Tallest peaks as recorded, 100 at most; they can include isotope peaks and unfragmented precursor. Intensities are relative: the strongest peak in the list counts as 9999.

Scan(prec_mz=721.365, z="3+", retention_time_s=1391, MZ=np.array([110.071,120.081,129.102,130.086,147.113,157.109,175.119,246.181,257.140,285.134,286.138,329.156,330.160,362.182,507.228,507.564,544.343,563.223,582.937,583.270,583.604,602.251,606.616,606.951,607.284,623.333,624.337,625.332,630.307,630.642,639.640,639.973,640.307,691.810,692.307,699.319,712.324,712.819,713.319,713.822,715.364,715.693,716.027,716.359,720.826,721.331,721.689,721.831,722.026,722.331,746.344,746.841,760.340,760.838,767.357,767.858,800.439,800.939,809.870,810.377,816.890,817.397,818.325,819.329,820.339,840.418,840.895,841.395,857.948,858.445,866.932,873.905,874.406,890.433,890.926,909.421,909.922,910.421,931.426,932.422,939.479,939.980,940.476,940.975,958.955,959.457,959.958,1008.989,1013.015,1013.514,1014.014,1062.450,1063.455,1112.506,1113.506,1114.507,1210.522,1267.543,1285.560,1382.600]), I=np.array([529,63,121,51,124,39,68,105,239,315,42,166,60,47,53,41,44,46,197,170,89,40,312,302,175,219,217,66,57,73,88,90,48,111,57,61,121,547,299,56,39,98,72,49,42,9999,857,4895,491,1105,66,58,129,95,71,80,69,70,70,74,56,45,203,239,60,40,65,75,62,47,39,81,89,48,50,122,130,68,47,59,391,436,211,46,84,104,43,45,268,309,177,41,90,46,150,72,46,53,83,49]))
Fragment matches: 147.11 [y1 +K], 246.18 [y2 +V], 544.34 [y5 +QAV], 800.44 [y14^2], 857.95 [y15^2 +D], 939.48 [y16^2 +Y], 1013.02 [y17^2 +F], 285.13 [b2 +HF], 563.22 [b4 +YD], 1382.60 [b11], 691.81 [b11^2], 760.34 [b12^2 +H], 809.87 [b13^2 +V], 873.91 [b14^2 +Q], 909.42 [b15^2 +A], 958.96 [b16^2 +V], 129.10 [y1-H2O], 130.09 [y1-NH3], 257.14 [a2], 715.36 [p-H2O^3], 715.69 [p-NH3^3], 110.07 [imm H], 120.08 [imm F], 286.14 [b2 M+1], 692.31 [b11^2 M+1], 716.03 [p-NH3^3 M+1], 716.36 [p-NH3^3 M+2], 760.84 [b12^2 M+1], 800.94 [y14^2 M+1], 810.38 [b13^2 M+1], 858.45 [y15^2 M+1], 874.41 [b14^2 M+1], 909.92 [b15^2 M+1], 910.42 [b15^2 M+2], 939.98 [y16^2 M+1], 940.48 [y16^2 M+2], 940.98 [y16^2 M+3], 959.46 [b16^2 M+1], 959.96 [b16^2 M+2], 1013.51 [y17^2 M+1], 1014.01 [y17^2 M+2]
Peptide call: HFYDLSREGNYHVQAVVK
ID confidence: secure, 99%
PTMs: none
Elemental formula: C98H144N28O28
Matched intensity: 19%
Backbone bonds with an ion: 11 of 17
Species: Akkermansia muciniphila
Precursor neutral mass: 2161.073 Da
Apparently also in the isolation window: RGDSGETDLMFGR [z=2] - 175.12 [y1], 329.16 [b3], 602.25 [b6], 623.33 [y5], 818.33 [b8], 1062.45 [b10], 1112.51 [y10]

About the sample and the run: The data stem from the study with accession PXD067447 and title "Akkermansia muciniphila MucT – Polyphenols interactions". The sample was obtained from Akkermansia muciniphila ATCC BAA-835. Sample details: strain: MucT (ATCC BAA-835); material: cells; medium: basal medium; treatment: vehicle control; time: 12 h. Protein digestion was performed with trypsin. Instrument and fragmentation method: Orbitrap Exploris 480, HCD.